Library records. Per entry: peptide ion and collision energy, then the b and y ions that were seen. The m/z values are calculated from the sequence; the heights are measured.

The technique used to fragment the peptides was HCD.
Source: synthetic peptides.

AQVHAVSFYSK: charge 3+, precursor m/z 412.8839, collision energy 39
147.113 : 83 y1
199.108 : 17 y3^2
200.103 : 21 b2
234.145 : 100 y2
299.171 : 8 b3
397.208 : 53 y3
436.230 : 24 b4
469.740 : 27 y8^2
507.267 : 13 b5
519.274 : 6 y9^2
544.277 : 17 y4
631.309 : 29 y5
730.377 : 13 y6
801.414 : 22 y7

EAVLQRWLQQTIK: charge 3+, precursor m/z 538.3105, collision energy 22
147.113 : 2 y1
201.087 : 8 b2
260.197 : 1 y2
300.155 : 3 b3
309.184 : 2 y5^2
361.245 : 1 y3
365.727 : 1 y6^2
413.239 : 1 b4
442.243 : 1 b7^2
458.766 : 1 y7^2
489.303 : 5 y4
498.785 : 1 b8^2
536.817 : 54 y8^2
600.846 : 100 y9^2
617.362 : 27 y5
657.388 : 87 y10^2
706.922 : 33 y11^2
730.446 : 7 y6
742.441 : 3 y12^2
916.525 : 3 y7

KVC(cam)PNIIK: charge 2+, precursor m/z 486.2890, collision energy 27
147.113 : 59 y1
228.171 : 11 b2
260.197 : 22 y2
300.152 : 5 b5^2
356.694 : 7 b6^2
372.707 : 7 y6^2
388.201 : 11 b3
487.324 : 4 y4
584.377 : 42 y5
599.297 : 27 b5
712.381 : 75 b6
744.407 : 100 y6
825.465 : 40 b7
843.476 : 78 y7

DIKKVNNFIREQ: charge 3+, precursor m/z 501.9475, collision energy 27
147.076 : 9 y1
229.118 : 14 b2
273.156 : 1 y4^2
276.119 : 1 y2
346.690 : 6 y5^2
349.713 : 4 b6^2
357.213 : 1 b3
403.711 : 1 y6^2
406.735 : 3 b7^2
432.220 : 25 y3
460.733 : 1 y7^2
480.269 : 8 b8^2
510.267 : 1 y8^2
536.811 : 1 b9^2
545.304 : 73 y4
574.315 : 18 y9^2
584.377 : 3 b5
614.862 : 2 b10^2
638.362 : 100 y10^2
679.383 : 4 b11^2
692.373 : 21 y5
694.904 : 2 y11^2
698.420 : 3 b6
806.416 : 6 y6
812.462 : 2 b7
920.458 : 1 y7
1019.527 : 2 y8

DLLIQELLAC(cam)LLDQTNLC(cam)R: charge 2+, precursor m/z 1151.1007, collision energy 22
175.119 : 17 y1
335.150 : 38 y2
342.202 : 11 b3
448.234 : 15 y3
562.277 : 20 y4
663.324 : 33 y5
712.388 : 15 b6
825.472 : 70 b7
906.410 : 93 y7
938.556 : 100 b8
1009.593 : 49 b9
1019.494 : 30 y8
1169.623 : 20 b10
1282.708 : 15 b11
1292.609 : 88 y10
1363.646 : 95 y11
1395.792 : 17 b12
1476.730 : 33 y12

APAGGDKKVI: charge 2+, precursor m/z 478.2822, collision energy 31
132.102 : 8 y1
169.097 : 44 b2
231.170 : 14 y2
240.134 : 10 b3
297.156 : 3 b4
358.719 : 4 y7^2
359.265 : 6 y3
394.237 : 8 y8^2
412.735 : 23 b9^2
442.764 : 100 y9^2
469.204 : 5 b6
487.360 : 8 y4
597.299 : 6 b7
602.387 : 1 y5
659.409 : 3 y6
716.430 : 24 y7
725.394 : 13 b8
787.467 : 42 y8
824.462 : 5 b9
884.520 : 5 y9

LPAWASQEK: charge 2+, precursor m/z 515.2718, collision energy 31
147.113 : 4 y1
211.144 : 15 b2
276.155 : 3 y2
282.181 : 8 b3
374.685 : 2 y6^2
404.214 : 2 y3
410.203 : 1 y7^2
458.730 : 100 y8^2
468.261 : 2 b4
491.246 : 16 y4
539.298 : 1 b5
562.283 : 32 y5
748.362 : 56 y6
819.400 : 63 y7
883.431 : 1 b8
916.452 : 25 y8

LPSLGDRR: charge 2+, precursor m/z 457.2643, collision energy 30
175.119 : 20 y1
211.144 : 7 b2
252.138 : 1 y4^2
298.176 : 6 b3
308.680 : 2 y5^2
331.220 : 32 y2
352.196 : 11 y6^2
370.208 : 1 b7^2
400.722 : 100 y7^2
411.260 : 1 b4
446.247 : 1 y3
503.268 : 4 y4
583.309 : 18 b6
616.353 : 2 y5
703.385 : 7 y6
739.410 : 4 b7
800.437 : 3 y7

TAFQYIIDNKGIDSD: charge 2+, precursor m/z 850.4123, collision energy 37
134.045 : 9 y1
173.092 : 100 b2
221.077 : 25 y2
320.160 : 52 b3
336.104 : 9 y3
448.219 : 29 b4
506.209 : 6 y5
611.282 : 22 b5
634.304 : 50 y6
724.366 : 5 b6
748.347 : 37 y7
863.374 : 30 y8
976.458 : 28 y9
1089.542 : 12 y10
1251.637 : 3 b11
1252.606 : 8 y11

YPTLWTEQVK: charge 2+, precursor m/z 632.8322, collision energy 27
147.113 : 10 y1
246.181 : 5 y2
261.123 : 22 b2
362.171 : 17 b3
374.240 : 7 y3
395.708 : 3 y6^2
452.250 : 2 y7^2
475.255 : 9 b4
502.774 : 3 y8^2
503.282 : 7 y4
551.301 : 100 y9^2
604.330 : 27 y5
661.334 : 4 b5
762.382 : 1 b6
790.409 : 69 y6
891.425 : 2 b7
903.493 : 30 y7
1004.541 : 53 y8
1019.483 : 4 b8
1101.594 : 14 y9
1118.552 : 3 b9

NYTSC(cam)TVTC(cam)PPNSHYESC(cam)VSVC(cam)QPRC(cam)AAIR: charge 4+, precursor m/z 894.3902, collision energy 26
175.119 : 4 y1
278.114 : 75 b2
379.161 : 30 b3
466.193 : 4 b4
626.224 : 3 b5
797.697 : 5 y20^3
810.333 : 7 b14^2
826.340 : 5 b7
830.047 : 100 y21^3
832.395 : 5 y14^2
883.391 : 22 y22^3
896.916 : 7 y15^2
917.074 : 29 y23^3
950.096 : 12 y24^3
978.448 : 10 y16^2
983.779 : 11 y25^3
1037.122 : 4 y26^3
1066.133 : 5 y27^3
1090.493 : 4 y18^2
1099.816 : 9 y28^3
1196.041 : 4 y20^2
1244.568 : 25 y21^2
1375.107 : 4 y23^2

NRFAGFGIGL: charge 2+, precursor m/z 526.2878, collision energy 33
132.102 : 30 y1
189.123 : 50 y2
271.151 : 4 b2
302.207 : 2 y3
359.229 : 1 y4
375.688 : 3 b7^2
469.266 : 1 y9^2
489.257 : 4 b4
546.278 : 8 b5
693.347 : 11 b6
750.368 : 100 b7
863.452 : 34 b8
920.474 : 17 b9

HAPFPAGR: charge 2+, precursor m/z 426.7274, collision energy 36
175.119 : 14 y1
200.619 : 2 y4^2
209.103 : 79 b2
232.140 : 3 y2
303.178 : 2 y3
400.230 : 33 y4
453.224 : 1 b4
547.299 : 9 y5
644.352 : 100 y6
715.389 : 18 y7